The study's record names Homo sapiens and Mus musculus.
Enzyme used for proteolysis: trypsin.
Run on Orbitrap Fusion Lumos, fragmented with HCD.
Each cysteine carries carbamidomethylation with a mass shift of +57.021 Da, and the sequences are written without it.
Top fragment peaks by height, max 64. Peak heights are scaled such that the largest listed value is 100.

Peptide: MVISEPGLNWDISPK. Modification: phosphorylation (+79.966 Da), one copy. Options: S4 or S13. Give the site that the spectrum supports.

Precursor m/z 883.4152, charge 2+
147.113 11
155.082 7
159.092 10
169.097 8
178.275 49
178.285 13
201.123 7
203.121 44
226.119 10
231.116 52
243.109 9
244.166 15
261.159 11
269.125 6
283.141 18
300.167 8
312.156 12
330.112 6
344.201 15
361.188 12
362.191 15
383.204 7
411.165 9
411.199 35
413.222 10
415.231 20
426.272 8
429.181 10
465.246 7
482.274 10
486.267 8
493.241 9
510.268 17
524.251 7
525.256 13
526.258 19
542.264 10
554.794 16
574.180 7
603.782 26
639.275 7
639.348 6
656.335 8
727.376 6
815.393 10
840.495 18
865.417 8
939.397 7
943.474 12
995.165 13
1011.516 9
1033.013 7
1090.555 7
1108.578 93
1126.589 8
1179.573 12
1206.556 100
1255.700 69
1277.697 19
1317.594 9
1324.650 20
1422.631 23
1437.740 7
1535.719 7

The fragment evidence, y3 at 411.165, y10++ at 603.782 and y10 at 1206.556, agrees with S13 but not with S4. Site assignment: S13 (MVISEPGLNWDIS(ph)PK).

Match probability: 98%
What each peak is: y1 = 147.113, y2 = 244.166, y3 = 411.165, y4 = 524.251, y5 = 639.275, y7 = 939.397, y10 = 1206.556, y10++ = 603.782, y12 = 1422.631, y13 = 1535.719, b2 = 231.116, b3 = 344.201, y4-H3PO4 = 426.272, y6-H3PO4 = 727.376, y10-H3PO4 = 1108.578, y10-H3PO4++ = 554.794, y11-H2O = 1317.594, y12-H3PO4 = 1324.650, y13-H3PO4 = 1437.740, b4-H2O = 413.222, b5-H2O = 542.264, a2 = 203.121, internal PG = 155.082, internal IS = 201.123, W immonium = 159.092